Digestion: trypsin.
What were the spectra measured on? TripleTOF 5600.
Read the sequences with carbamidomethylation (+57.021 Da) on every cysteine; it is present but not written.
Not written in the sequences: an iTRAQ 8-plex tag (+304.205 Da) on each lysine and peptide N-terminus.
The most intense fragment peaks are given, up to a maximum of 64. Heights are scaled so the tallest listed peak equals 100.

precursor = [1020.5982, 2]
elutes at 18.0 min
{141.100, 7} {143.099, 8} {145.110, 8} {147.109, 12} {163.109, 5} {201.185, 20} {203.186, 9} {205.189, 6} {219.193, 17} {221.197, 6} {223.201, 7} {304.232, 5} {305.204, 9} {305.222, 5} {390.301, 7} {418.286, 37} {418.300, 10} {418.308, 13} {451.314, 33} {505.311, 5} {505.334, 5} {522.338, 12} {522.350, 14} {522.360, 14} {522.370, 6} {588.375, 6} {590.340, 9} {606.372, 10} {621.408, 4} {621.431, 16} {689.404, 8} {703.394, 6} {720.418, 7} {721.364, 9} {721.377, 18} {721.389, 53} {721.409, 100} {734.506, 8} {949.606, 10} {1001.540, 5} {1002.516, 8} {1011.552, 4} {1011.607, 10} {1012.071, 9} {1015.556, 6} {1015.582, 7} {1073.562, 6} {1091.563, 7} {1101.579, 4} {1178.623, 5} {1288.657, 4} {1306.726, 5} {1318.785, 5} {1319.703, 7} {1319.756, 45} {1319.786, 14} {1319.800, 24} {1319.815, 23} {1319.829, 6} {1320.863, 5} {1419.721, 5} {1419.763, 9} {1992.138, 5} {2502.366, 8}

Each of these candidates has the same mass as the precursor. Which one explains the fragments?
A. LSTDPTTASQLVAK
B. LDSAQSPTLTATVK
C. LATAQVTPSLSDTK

Answer: A
The b and y ion matches total 12 for A, 2 for B and 2 for C.

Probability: 99%
Marked peaks: a1 (390.30); b1 (418.30); y1 (451.31); b2 (505.33); y2 (522.36); b3-H2O (588.38); b3 (606.37); y3 (621.43); b4-H2O (703.39); b4 (721.41); y4 (734.51); y6 (949.61); precursor-H2O(2+) (1011.61); precursor-NH3(2+) (1012.07); b8-H2O (1073.56); b9 (1178.62); b10-H2O (1288.66); y10 (1319.79); b11 (1419.76)